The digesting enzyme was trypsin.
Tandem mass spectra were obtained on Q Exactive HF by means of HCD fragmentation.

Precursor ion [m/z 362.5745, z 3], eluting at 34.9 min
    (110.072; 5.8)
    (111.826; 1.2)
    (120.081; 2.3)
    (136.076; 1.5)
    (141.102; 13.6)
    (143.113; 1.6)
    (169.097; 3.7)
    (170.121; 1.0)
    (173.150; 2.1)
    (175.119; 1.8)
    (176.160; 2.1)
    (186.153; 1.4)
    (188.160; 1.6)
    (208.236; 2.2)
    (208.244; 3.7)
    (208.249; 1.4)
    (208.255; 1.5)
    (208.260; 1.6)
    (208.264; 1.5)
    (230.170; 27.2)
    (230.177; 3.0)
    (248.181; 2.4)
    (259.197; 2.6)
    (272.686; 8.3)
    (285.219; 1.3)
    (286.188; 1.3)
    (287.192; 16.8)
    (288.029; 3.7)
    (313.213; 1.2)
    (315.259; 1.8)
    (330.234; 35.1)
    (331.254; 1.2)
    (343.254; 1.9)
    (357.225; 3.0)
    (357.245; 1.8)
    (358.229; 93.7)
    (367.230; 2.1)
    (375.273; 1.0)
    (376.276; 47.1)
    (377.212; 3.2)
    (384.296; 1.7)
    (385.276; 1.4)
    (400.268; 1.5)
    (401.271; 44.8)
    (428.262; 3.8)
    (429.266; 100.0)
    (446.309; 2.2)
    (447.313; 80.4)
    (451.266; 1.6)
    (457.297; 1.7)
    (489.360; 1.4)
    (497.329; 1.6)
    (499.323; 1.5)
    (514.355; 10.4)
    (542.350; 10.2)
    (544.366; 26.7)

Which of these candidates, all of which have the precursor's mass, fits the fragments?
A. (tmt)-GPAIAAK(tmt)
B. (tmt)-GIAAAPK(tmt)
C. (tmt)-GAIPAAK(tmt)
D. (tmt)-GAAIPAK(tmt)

D
The counts of b and y ions that match are 4 for A, 6 for B, 5 for C and 9 for D.

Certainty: very high
Peak annotations: y1 = 376.276 | y2 = 447.313 | y3 = 544.366 | y3^2+ = 272.686 | y6^2+ = 400.268 | b1 = 287.192 | b2 = 358.229 | b3 = 429.266 | b4 = 542.350 | a1 = 259.197 | a2 = 330.234 | a3 = 401.271 | a4 = 514.355 | internal PA-CO = 141.102 | internal PA = 169.097 | tag ion = 230.170